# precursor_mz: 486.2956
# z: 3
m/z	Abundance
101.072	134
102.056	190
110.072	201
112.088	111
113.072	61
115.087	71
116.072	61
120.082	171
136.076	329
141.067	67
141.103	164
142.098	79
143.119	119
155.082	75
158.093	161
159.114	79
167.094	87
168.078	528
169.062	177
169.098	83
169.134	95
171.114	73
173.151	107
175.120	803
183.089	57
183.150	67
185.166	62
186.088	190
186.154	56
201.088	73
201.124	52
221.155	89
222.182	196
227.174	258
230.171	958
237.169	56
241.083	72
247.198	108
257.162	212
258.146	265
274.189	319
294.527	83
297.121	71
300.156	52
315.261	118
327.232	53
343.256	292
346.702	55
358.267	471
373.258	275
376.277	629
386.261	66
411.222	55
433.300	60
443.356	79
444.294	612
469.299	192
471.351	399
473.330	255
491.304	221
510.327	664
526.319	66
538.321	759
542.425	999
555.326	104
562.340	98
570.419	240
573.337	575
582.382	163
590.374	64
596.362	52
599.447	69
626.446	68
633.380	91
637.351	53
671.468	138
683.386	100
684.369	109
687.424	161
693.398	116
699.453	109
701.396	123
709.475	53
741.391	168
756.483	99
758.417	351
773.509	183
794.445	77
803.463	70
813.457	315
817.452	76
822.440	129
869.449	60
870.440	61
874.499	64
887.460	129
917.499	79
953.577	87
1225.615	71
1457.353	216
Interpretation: K[TMT6plex]LVEGQEAVVR (0.75) / [TMT6plex]-KLVEGQEAVVR (0.20)
Species: Cupriavidus necator
Precursor neutral mass: 1455.865 Da
Peaks accounted for for the leading candidate:
- 101.072: Q immonium
- 102.056: E immonium
- 112.088: R-NH3 immonium
- 158.093: y1-NH3
- 175.120: y1
- 227.174: b2-H2O^2
- 230.171: cleaved tag
- 257.162: y2-NH3
- 274.189: y2
- 300.156: internal-EAV
- 373.258: y3
- 443.356: a2
- 444.294: y4
- 471.351: b2
- 542.425: a3
- 555.326: y5-H2O
- 570.419: b3
- 573.337: y5
- 683.386: y6-H2O
- 684.369: y6-NH3
- 701.396: y6
- 741.391: y7-NH3
- 756.483: b5
- 758.417: y7
- 869.449: y8-H2O
- 870.440: y8-NH3
- 887.460: y8

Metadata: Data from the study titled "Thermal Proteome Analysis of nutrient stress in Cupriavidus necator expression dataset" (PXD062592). Source species: Cupriavidus necator H16. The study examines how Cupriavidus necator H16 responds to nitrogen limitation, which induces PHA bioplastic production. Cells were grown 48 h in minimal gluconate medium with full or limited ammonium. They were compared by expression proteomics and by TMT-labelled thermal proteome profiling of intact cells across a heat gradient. Sample details: strain: H16; material: cells. Digestion protease: trypsin. Recorded on Q Exactive. Where isotope peaks gave a fragment's charge, it was converted to its singly charged m/z.